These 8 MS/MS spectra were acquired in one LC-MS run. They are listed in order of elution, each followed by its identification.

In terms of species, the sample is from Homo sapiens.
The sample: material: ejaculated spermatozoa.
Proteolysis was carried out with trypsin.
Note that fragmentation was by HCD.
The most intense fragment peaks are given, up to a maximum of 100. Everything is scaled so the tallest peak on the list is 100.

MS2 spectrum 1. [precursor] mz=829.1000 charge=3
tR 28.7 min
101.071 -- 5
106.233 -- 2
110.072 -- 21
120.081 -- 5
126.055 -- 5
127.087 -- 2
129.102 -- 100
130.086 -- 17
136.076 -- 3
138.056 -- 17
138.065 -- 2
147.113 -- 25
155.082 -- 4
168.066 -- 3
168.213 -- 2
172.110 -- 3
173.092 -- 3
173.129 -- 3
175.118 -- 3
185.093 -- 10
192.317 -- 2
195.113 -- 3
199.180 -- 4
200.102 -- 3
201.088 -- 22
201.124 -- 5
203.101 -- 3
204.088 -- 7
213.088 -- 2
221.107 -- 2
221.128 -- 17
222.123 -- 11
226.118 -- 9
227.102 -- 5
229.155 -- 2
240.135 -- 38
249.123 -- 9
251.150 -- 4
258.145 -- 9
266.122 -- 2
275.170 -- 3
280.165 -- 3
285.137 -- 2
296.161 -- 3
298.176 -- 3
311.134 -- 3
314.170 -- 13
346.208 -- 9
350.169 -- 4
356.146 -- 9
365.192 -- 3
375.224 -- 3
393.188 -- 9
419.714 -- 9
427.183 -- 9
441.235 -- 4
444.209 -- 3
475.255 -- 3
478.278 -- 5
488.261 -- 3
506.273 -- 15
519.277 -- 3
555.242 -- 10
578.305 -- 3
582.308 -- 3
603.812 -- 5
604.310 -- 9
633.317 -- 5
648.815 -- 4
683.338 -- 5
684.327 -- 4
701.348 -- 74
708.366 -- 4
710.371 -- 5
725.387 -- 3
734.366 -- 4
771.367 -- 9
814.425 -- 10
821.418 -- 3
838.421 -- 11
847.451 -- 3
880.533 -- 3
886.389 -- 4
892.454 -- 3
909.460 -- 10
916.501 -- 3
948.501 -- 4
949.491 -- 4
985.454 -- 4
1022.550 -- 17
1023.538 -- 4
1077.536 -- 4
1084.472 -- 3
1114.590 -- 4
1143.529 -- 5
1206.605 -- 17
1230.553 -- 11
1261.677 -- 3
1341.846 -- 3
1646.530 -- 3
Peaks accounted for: 147.113: y1 +K, 275.170: y2 +Q, 346.208: y3 +A, 475.255: y4 +E, 701.348: y6 +PE, 814.425: y7 +I, 1206.605: y11, 603.812: y11++, 892.454: y16++, 1022.550: y18++ +IF, 1114.590: y20++ +PS, 258.145: b2 +EK, 129.102: y1-H2O, 130.086: y1-NH3, 683.338: y6-H2O, 684.327: y6-NH3, 240.135: b2-H2O, 821.418: b7-H2O, 949.491: b8-H2O, 1077.536: b9-H2O, 1261.677: b11-H2O, 708.366: b13-H2O++, 280.165: internal PSI-H2O, 298.176: internal PSI, 356.146: internal PEE, 393.188: internal PGTH, 427.183: internal PEEA, 506.273: internal PGTHI, 555.242: internal PEEAQ, 101.071: imm. Q, 110.072: imm. H, 120.081: imm. F
Possible sequences:
1. EKPSIFHQQALPGTHIPEEAQK: highly likely, 90%
Precursor mass error: +0.8 ppm | Matched intensity: 56% | Taxon: Homo sapiens | Residues whose order the peaks leave open: E1-K2, P3-S4, I5-F6, H7-L11, P12-H15, P17-E18

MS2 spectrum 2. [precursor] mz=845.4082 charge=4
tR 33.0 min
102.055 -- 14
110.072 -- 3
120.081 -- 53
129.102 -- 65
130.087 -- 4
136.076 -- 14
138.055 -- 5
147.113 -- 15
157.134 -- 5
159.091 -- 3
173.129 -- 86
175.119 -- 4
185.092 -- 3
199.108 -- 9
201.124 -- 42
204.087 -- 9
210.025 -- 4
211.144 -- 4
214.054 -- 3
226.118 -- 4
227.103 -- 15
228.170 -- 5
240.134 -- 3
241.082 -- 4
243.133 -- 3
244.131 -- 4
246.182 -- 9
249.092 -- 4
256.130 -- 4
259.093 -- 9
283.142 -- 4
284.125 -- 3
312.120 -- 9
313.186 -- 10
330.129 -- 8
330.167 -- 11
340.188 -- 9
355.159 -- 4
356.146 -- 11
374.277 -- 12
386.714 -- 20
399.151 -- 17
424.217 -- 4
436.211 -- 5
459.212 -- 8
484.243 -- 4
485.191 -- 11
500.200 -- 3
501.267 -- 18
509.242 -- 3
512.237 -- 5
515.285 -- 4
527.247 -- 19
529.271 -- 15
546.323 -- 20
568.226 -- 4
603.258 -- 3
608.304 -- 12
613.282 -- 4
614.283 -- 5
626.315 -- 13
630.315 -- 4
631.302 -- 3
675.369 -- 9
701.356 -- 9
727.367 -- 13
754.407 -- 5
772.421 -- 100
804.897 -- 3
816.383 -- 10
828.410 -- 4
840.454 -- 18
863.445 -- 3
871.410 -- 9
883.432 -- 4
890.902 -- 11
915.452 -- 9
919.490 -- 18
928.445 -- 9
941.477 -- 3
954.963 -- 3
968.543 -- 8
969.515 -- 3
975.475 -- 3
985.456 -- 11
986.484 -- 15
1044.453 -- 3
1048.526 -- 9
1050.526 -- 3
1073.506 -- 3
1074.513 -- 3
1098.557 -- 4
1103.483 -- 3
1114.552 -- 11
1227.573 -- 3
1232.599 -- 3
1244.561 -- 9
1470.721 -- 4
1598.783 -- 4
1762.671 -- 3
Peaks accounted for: 147.113: y1 +K, 246.182: y2 +V, 374.277: y3 +K, 546.323: y5 +GD, 675.369: y6 +E, 772.421: y7 +P, 386.714: y7++, 919.490: y8 +F, 1048.526: y9 +E, 890.902: y15++, 954.963: y16++ +K, 201.124: b2 +SL, 330.167: b3 +E, 459.212: b4 +E, 631.302: b6 +AT, 1244.561: b12, 1470.721: b14 +IL, 129.102: y1-H2O, 130.087: y1-NH3, 228.170: y2-H2O, 754.407: y7-H2O, 512.237: b5-H2O, 613.282: b6-H2O, 614.283: b12-NH3++, 727.367: b14-NH3++, 173.129: a2, 185.092: internal PS, 199.108: internal TP, 227.103: internal PE, 241.082: internal EE-H2O, 243.133: internal LE, 244.131: internal DK, 249.092: internal TM[+15.9949], 259.093: internal EE, 284.125: internal PEG, 312.120: internal EEA-H2O, 313.186: internal PSK, 330.129: internal EEA, 356.146: internal PEE, 399.151: internal PEGD, 484.243: internal KPEE, 485.191: internal PEEE, 527.247: internal PEGDK, 626.315: internal PEGDKV, 102.055: imm. E, 120.081: imm. F
Possible sequences:
1. SLEEATPSKEGDILKPEEETM[+15.9949]EFPEGDKVK: almost certain, 99%
Precursor mass error: -1.0 ppm | Matched intensity: 69% | Taxon: Homo sapiens | Residues whose order the peaks leave open: S1-L2, A5-T6, P7-D12, P16-M21, G26-D27

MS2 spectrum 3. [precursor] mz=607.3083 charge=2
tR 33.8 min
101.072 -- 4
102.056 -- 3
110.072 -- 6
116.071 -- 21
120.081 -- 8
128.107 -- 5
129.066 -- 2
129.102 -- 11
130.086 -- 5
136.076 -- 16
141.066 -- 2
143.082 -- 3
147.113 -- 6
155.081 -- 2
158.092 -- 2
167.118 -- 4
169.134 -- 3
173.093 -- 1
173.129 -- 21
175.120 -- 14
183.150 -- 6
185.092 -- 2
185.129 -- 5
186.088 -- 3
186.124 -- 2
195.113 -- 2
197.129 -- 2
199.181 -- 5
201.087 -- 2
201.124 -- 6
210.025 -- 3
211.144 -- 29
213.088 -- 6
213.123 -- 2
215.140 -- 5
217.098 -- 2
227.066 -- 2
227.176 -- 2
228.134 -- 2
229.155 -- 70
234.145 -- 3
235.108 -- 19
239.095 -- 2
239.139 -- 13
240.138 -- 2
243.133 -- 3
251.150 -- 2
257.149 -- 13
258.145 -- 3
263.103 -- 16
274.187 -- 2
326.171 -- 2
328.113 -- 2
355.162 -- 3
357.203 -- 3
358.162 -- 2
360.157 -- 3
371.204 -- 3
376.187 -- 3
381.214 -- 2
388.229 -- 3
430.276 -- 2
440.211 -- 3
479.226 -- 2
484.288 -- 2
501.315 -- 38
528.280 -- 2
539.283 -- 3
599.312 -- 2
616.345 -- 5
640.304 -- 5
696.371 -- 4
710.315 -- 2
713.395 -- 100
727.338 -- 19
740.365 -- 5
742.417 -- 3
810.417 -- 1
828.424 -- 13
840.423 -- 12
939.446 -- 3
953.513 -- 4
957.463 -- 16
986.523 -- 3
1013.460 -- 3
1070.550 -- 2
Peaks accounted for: 175.120: y1 +R, 274.187: y2 +V, 388.229: y3 +N, 501.315: y4 +L, 616.345: y5 +D, 713.395: y6 +P, 357.203: y6++, 828.424: y7 +D, 957.463: y8 +E, 1070.550: y9 +L, 257.149: b2 +[+42.0106]-TL, 158.092: y1-NH3, 371.204: y3-NH3, 484.288: y4-NH3, 599.312: y5-NH3, 696.371: y6-NH3, 810.417: y7-H2O, 939.446: y8-H2O, 239.139: b2-H2O, 116.071: a1, 229.155: a2, 185.092: internal DP-CO, 213.088: internal DP, 215.140: internal LE-CO, 228.134: internal LN, 243.133: internal LE, 326.171: internal PDL, 328.113: internal DPD, 358.162: internal LED, 440.211: internal PDLN, 539.283: internal PDLNV, 102.056: imm. E
Possible sequences:
1. [+42.0106]-TLEDPDLNVR: almost certain, 99%
Precursor mass error: +2.8 ppm | Matched intensity: 56% | Taxon: Homo sapiens | Residues whose order the peaks leave open: none

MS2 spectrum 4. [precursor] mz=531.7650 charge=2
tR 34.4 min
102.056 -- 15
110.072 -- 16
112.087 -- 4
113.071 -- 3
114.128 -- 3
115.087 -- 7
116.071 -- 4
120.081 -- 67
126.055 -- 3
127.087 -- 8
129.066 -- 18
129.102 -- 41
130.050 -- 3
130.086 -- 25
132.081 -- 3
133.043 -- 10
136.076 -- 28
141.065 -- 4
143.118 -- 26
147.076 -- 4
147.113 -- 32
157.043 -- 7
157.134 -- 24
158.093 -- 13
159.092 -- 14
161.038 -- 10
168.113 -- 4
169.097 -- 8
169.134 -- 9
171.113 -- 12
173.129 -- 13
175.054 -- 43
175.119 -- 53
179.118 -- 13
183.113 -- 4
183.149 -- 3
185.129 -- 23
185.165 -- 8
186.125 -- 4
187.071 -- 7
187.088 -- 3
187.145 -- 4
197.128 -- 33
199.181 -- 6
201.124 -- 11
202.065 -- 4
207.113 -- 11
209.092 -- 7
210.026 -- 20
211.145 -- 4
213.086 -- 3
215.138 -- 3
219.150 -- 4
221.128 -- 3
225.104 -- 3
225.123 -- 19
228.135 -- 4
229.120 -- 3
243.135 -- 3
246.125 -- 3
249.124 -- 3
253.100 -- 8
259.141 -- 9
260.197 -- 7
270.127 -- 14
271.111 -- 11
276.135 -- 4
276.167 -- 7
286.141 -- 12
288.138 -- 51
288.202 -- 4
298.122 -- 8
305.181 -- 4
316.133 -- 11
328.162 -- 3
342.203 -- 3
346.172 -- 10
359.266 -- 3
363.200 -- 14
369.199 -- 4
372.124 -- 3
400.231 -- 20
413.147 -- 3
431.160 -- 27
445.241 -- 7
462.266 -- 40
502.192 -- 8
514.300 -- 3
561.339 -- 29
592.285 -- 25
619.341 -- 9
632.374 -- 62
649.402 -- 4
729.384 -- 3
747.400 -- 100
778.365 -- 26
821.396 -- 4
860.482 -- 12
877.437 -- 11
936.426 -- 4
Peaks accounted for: 175.119: y1 +R, 276.167: y2 +T, 363.200: y3 +S, 462.266: y4 +V, 561.339: y5 +V, 632.374: y6 +A, 747.400: y7 +D, 860.482: y8 +L, 316.133: b2 +[+42.0106]-C[+57.0215]L, 431.160: b3 +D, 502.192: b4 +A, 158.093: y1-NH3, 259.141: y2-NH3, 346.172: y3-NH3, 445.241: y4-NH3, 729.384: y7-H2O, 298.122: b2-H2O, 413.147: b3-H2O, 175.054: a1, 288.138: a2, 286.141: internal DAV, 112.087: imm. R-NH3, 133.043: imm. C(cam)
Possible sequences:
1. [+42.0106]-C[+57.0215]LDAVVSTR: almost certain, 99%
Precursor mass error: -2.0 ppm | Matched intensity: 40% | Taxon: Homo sapiens | Residues whose order the peaks leave open: none

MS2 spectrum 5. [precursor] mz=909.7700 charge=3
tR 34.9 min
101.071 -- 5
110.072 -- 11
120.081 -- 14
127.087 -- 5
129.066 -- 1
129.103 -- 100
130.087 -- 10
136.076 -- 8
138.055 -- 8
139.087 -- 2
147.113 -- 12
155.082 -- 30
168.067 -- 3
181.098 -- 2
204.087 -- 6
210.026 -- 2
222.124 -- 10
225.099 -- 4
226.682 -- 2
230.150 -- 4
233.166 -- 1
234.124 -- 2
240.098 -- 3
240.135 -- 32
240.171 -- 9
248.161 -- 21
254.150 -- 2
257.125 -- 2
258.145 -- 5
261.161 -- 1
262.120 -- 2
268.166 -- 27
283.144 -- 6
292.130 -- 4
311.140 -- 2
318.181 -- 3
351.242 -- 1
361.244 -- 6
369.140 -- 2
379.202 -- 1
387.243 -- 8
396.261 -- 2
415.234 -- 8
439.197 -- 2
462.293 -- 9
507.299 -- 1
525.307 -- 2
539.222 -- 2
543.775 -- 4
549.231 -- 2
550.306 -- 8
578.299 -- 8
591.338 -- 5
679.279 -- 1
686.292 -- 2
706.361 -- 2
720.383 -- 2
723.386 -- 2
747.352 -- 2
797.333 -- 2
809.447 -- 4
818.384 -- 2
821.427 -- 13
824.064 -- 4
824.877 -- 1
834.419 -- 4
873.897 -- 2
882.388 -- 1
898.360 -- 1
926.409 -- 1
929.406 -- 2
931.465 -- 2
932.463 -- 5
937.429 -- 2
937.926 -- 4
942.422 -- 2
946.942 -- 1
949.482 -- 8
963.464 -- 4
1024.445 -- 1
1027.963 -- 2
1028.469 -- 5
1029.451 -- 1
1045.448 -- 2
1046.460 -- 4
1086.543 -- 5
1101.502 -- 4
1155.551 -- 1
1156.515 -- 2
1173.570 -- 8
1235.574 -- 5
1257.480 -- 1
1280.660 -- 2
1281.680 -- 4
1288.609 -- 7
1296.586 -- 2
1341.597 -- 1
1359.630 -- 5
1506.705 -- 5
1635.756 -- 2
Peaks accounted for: 147.113: y1 +K, 248.161: y2 +T, 361.244: y3 +L, 462.293: y4 +T, 591.338: y5 +E, 720.383: y6 +E, 821.427: y7 +T, 949.482: y8 +Q, 1086.543: y9 +H, 543.775: y9++, 1173.570: y10 +S, 1288.609: y11 +D, 1359.630: y12 +A, 1506.705: y13 +F, 1635.756: y14 +E, 818.384: y14++, 1027.963: y17++ +YQQ, 1101.502: y18++ +F, 258.145: b2 +EK, 525.307: b5 +PGI, 129.103: y1-H2O, 130.087: y1-NH3, 931.465: y8-H2O, 932.463: y8-NH3, 1155.551: y10-H2O, 873.897: y15-NH3++, 937.429: y16-H2O++, 937.926: y16-NH3++, 240.135: b2-H2O, 507.299: b5-H2O, 254.150: b5-H2O++, 230.150: a2, 268.166: internal PGI, 318.181: internal GIF, 396.261: internal KPGI, 415.234: internal PGIF, 439.197: internal FYQ, 549.231: internal YQQE, 578.299: internal PGIFY, 706.361: internal PGIFYQ, 101.071: imm. Q, 110.072: imm. H, 120.081: imm. F, 136.076: imm. Y, 1028.469: y17++ isotope
Possible sequences:
1. EKPGIFYQQEFADSHQTEETLTK at M+1: highly likely, 85%
Matched intensity: 67% | Taxon: Homo sapiens | Residues whose order the peaks leave open: E1-K2, P3-I5, Y7-Q9

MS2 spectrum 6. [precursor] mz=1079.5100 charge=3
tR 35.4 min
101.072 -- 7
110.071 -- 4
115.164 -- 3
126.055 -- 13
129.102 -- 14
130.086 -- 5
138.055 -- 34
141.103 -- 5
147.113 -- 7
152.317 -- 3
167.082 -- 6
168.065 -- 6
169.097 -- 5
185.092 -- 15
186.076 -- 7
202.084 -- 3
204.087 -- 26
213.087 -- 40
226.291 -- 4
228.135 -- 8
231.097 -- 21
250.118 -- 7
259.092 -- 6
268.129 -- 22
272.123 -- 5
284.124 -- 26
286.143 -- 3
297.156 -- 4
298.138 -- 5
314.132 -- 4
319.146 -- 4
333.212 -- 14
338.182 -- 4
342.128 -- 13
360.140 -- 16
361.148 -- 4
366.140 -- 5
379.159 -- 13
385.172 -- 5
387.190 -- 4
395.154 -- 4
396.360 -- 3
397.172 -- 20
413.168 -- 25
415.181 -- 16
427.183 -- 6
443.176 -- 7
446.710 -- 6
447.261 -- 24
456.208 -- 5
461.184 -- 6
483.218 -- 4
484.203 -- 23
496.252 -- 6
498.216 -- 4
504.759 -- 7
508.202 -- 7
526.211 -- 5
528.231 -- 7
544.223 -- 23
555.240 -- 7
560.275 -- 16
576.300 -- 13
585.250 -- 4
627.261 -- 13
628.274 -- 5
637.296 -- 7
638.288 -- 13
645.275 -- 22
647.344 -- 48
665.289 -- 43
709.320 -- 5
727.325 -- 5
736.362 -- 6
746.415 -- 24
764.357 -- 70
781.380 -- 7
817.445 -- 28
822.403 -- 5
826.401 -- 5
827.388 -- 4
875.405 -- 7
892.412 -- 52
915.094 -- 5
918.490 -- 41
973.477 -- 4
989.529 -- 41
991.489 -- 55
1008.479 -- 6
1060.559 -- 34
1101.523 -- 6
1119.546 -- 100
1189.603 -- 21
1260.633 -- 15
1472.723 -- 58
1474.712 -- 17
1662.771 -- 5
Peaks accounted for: 147.113: y1 +K, 333.212: y3 +SV, 447.261: y4 +N, 576.300: y5 +E, 647.344: y6 +A, 746.415: y7 +V, 817.445: y8 +A, 918.490: y9 +T, 989.529: y10 +A, 1060.559: y11 +A, 1189.603: y12 +E, 1260.633: y13 +A, 1472.723: y15 +PD, 169.097: b2 +PA, 298.138: b3 +E, 427.183: b4 +E, 528.231: b5 +T, 665.289: b6 +H, 764.357: b7 +V, 892.412: b8 +Q, 446.710: b8++, 991.489: b9 +V, 496.252: b9++, 1119.546: b10 +Q, 560.275: b10++, 1662.771: b15, 129.102: y1-H2O, 130.086: y1-NH3, 875.405: b8-NH3, 973.477: b9-H2O, 1101.523: b10-H2O, 141.103: a2, 637.296: a6, 736.362: a7, 167.082: internal PS-H2O, 185.092: internal PS, 202.084: internal NS, 213.087: internal PD, 228.135: internal VQ, 231.097: internal ET, 259.092: internal EE, 268.129: internal PST-H2O, 272.123: internal AEA, 284.124: internal PDA, 286.143: internal PST, 338.182: internal THV, 342.128: internal EET-H2O, 360.140: internal EET, 385.172: internal TPDA, 413.168: internal PDAE, 415.181: internal PSTE, 443.176: internal ETPD, 484.203: internal PDAEA, 544.223: internal PSTEE, 555.240: internal PDAEAA, 645.275: internal PSTEET, 101.072: imm. Q, 110.071: imm. H
Possible sequences:
1. PAEETHVQVQPSTEETPDAEAATAVAENSVK at M+1: highly likely, 90%
Matched intensity: 79% | Taxon: Homo sapiens | Residues whose order the peaks leave open: P1-A2, P11-E15, P17-D18, S29-V30

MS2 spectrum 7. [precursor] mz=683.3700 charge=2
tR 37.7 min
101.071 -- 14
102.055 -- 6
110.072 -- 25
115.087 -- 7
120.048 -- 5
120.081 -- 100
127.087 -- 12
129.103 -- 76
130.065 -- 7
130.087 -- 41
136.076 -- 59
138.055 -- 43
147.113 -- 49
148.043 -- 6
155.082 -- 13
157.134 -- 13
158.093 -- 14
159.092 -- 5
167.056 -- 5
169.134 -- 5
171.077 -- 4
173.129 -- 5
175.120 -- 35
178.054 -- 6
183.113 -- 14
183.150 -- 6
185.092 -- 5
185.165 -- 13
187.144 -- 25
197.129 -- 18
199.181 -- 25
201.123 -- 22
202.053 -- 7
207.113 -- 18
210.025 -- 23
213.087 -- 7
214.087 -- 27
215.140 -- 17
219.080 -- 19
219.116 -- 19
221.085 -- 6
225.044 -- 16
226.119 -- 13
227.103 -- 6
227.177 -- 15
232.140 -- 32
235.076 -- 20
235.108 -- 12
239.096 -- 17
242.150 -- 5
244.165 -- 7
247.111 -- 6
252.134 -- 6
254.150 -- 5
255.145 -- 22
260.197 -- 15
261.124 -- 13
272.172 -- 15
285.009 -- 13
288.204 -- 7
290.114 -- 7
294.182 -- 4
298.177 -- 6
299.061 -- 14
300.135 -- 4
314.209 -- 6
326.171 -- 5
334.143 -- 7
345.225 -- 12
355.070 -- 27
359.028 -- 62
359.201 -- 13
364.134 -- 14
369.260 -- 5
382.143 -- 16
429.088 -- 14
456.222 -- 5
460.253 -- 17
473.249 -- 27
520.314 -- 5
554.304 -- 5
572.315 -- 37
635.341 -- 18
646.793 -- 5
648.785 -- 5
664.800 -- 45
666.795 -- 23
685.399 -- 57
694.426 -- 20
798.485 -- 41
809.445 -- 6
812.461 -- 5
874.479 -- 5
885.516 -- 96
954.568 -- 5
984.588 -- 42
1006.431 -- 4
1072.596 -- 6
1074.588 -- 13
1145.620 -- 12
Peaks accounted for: 175.120: y1 +R, 272.172: y2 +P, 359.201: y3 +S, 473.249: y4 +N, 572.315: y5 +V, 685.399: y6 +L, 798.485: y7 +L, 885.516: y8 +S, 984.588: y9 +V, 235.108: b2 +FS, 382.143: b3 +M[+15.9949], 158.093: y1-NH3, 255.145: y2-NH3, 456.222: y4-NH3, 554.304: y5-H2O, 364.134: b3-H2O, 207.113: a2, 314.209: internal SLL, 334.143: internal SM[+15.9949]V, 120.081: imm. F
Possible sequences:
1. FSM[+15.9949]VSLLVNSPR: highly likely, 90%
Precursor mass error: +9.7 ppm | Matched intensity: 32% | Taxon: Homo sapiens | Residues whose order the peaks leave open: F1-S2

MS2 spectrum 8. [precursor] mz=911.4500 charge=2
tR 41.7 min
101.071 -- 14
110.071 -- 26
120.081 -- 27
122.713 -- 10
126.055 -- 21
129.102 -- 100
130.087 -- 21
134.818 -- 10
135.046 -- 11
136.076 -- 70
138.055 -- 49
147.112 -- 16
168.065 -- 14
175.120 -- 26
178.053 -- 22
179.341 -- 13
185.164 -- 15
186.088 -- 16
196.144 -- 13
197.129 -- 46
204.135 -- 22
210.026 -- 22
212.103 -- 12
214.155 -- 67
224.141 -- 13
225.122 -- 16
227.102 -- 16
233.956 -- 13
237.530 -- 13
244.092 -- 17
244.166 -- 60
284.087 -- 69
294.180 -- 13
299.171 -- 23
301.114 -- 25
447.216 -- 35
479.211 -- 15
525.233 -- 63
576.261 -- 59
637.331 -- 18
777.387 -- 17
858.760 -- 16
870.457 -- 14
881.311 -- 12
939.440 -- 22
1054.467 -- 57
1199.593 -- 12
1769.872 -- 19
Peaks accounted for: 147.112: y1 +K, 204.135: y2 +G, 447.216: y4 +NE, 576.261: y5 +E, 939.440: y8 +SYI, 1054.467: y9 +N[+0.9840], 299.171: b3 +QLG, 129.102: y1-H2O, 130.087: y1-NH3, 224.141: b2-H2O, 225.122: b2-NH3, 525.233: b5-NH3, 637.331: b6-H2O, 101.071: a1, 214.155: a2, 301.114: internal GQD, 479.211: internal LN[+0.9840]SY, 136.076: imm. Y
Possible sequences:
1. QLGQDLLN[+0.9840]SYIENEGK: highly likely, 90%
Precursor mass error: +3.4 ppm | Matched intensity: 50% | Taxon: Homo sapiens | Residues whose order the peaks leave open: Q1-G3, Q4-L7, S9-I11, N13-E14